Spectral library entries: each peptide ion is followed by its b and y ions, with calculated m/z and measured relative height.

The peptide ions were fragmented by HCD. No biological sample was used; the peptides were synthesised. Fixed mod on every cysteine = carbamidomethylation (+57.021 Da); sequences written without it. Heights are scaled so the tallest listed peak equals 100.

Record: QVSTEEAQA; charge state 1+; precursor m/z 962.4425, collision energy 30
218.114 53 y2
228.134 100 b2
315.166 46 b3
545.257 58 b5
674.299 41 b6
735.316 27 y7
745.336 45 b7
873.395 32 b8

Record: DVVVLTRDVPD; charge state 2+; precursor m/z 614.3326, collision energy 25
215.103 24 b2
231.098 100 y2
314.171 21 b3
413.239 10 b4
449.753 2 b8 2+
526.324 2 b5
601.294 3 y5
702.342 13 y6
783.472 7 b7
815.426 29 y7
898.499 13 b8
914.494 27 y8
997.568 82 b9
1013.563 11 y9

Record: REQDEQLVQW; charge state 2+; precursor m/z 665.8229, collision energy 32
205.097 21 y1
286.151 2 b2
329.643 7 b5 2+
333.156 22 y2
393.672 10 b6 2+
414.210 4 b3
432.224 3 y3
450.215 7 b7 2+
529.237 20 b4
658.279 21 b5
786.338 79 b6
899.422 100 b7
998.490 95 b8
1126.549 38 b9

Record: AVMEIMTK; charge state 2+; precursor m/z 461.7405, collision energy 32
147.113 39 y1
171.113 41 b2
248.160 34 y2
376.688 5 y6 2+
379.201 35 y3
431.196 4 b4
492.285 32 y4
621.328 36 y5
752.368 100 y6
851.437 5 y7

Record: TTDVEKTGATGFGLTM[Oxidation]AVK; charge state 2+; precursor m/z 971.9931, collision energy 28
147.113 19 y1
203.103 5 b2
246.181 5 y2
317.218 8 y3
318.130 42 b3
417.198 33 b4
464.254 6 y4
546.241 51 b5
565.301 15 y5
674.336 22 b6
699.376 52 y14 2+
735.407 17 y7
740.370 7 b15 2+
763.898 39 y15 2+
775.383 62 b7
813.432 49 y16 2+
832.405 8 b8
849.406 23 b17 2+
870.945 43 y17 2+
898.940 14 b18 2+
903.442 30 b9
939.497 53 y9
1004.490 18 b10
1040.544 43 y10
1111.582 24 y11
1168.603 64 y12
1208.579 16 b12
1269.651 100 y13
1378.685 6 b14
1397.746 23 y14
1526.788 18 y15

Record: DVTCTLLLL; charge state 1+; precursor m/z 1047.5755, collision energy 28
215.103 10 b2
245.186 6 y2
316.150 19 b3
577.229 35 b5
690.313 100 b6
803.397 82 b7
916.481 23 b8